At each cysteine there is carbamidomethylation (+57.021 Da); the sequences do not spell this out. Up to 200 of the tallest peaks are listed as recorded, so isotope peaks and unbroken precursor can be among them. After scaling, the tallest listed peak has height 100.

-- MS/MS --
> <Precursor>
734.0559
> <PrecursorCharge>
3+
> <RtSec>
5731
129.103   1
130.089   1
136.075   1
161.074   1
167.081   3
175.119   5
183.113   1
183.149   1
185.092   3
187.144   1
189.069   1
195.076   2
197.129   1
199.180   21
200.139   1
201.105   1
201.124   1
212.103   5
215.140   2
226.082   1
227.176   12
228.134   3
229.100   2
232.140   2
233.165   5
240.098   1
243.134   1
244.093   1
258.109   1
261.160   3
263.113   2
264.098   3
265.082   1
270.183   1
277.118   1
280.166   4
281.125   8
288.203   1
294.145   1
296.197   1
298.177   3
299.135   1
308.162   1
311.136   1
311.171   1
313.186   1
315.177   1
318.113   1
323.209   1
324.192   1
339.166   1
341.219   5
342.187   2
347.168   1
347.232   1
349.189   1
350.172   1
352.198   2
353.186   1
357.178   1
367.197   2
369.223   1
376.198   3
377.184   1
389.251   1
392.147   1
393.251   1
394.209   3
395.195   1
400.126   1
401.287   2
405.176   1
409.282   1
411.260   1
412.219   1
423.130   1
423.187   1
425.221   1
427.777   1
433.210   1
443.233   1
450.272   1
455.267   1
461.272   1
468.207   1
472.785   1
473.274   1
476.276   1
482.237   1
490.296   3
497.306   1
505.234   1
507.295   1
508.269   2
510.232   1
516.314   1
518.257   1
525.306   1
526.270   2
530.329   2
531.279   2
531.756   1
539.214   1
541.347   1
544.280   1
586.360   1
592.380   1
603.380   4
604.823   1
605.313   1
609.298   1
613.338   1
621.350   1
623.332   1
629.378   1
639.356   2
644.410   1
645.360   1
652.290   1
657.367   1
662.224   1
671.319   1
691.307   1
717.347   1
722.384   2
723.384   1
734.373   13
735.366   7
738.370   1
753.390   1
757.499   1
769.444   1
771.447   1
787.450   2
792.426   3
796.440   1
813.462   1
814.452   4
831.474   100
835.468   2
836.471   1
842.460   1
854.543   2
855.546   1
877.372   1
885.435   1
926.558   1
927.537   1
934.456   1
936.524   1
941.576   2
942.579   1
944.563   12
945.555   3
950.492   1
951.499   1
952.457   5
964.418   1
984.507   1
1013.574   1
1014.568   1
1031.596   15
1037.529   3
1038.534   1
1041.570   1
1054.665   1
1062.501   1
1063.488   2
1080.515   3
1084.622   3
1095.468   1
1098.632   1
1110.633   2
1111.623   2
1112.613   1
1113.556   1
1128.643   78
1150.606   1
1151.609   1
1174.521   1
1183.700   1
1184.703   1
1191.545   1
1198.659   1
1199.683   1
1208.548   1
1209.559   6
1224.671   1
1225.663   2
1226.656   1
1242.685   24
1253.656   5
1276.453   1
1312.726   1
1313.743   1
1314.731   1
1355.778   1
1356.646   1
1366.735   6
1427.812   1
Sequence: LEM[Oxidation]QEQLEELSPIKDLLR
How sure: very likely, 90%
Runners-up: none close
Mods: oxidation on M3 | Formula: C95H162N24O33S | Error: +0.1 ppm | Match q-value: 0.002 | Observed mass: 2199.146 Da | Residues whose order the peaks leave open: L1-E2, M3-E8
Fragment assignments: 175.119 (y1 +R) | 288.203 (y2 +L) | 401.287 (y3 +L) | 516.314 (y4 +D) | 644.410 (y5 +K) | 757.499 (y6 +I) | 854.543 (y7 +P) | 427.777 (y7^2) | 941.576 (y8 +S) | 1054.665 (y9 +L) | 1183.700 (y10 +E) | 243.134 (b2 +LE) | 215.140 (a2) | 855.546 (y7+i) | 942.579 (y8+i) | 1184.703 (y10+i)
Probably co-isolated: LINPSLPMLTTIR/2 at m/z 734.93, with 227.176 (b2) | 341.219 (b3) | 389.251 (y3) | 490.296 (y4) | 525.306 (b5) | 603.380 (y5) | 831.474 (y7) | 944.563 (y8) | 1031.596 (y9) | 1128.643 (y10) | 1242.685 (y11) | 1355.778 (y12)

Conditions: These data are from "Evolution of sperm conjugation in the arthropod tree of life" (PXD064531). Protein cleavage by trypsin. The mass spectrometer was Orbitrap Fusion Lumos.